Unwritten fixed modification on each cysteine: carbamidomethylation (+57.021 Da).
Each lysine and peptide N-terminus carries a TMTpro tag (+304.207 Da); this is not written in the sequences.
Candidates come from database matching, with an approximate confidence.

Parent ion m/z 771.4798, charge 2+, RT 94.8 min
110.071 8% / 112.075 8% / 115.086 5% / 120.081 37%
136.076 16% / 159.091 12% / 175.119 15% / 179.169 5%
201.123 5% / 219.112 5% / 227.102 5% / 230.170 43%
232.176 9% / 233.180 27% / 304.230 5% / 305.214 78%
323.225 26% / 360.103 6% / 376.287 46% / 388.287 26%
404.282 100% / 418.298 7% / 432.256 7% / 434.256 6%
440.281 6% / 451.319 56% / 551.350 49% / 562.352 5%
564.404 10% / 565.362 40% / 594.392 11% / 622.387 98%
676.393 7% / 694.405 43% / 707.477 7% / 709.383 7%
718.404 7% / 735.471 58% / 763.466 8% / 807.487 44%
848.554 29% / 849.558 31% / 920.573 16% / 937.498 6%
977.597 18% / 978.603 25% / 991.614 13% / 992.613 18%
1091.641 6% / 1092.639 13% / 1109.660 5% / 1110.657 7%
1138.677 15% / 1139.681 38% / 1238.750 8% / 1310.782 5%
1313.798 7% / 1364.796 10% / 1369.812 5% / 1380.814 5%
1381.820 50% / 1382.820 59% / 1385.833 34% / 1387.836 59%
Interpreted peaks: y1+ +K = 451.319, y2+ +N = 565.362, y3+ +E = 694.405, y4+ +L = 807.487, y5+ +I = 920.573, y6+ +A = 991.614, y7+ +F = 1138.677, b1+ +V = 404.282, b2+ +F = 551.350, b3+ +A = 622.387, b4+ +I = 735.471, b5+ +L = 848.554, b6+ +E = 977.597, b7+ +N = 1091.641, y3-H2O+ = 676.393, a1+ = 376.287, a3+ = 594.392, a4+ = 707.477, internal FA = 219.112, immonium F = 120.081, intact tag = 305.214, b5+ 13C = 849.558
Possible peptides:
1. VFAILENK - confident
Formula: C60[13C]14H122N12[15N]4O18 | Calculated mass: 1540.9474 Da | Mass error: -1.5 ppm | Neutral mass: 1540.945 Da | Residues whose order the peaks leave open: none

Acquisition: Source organism: Homo sapiens. Protein cleavage by trypsin. Fragmentation: HCD; instrument: Orbitrap Exploris 480.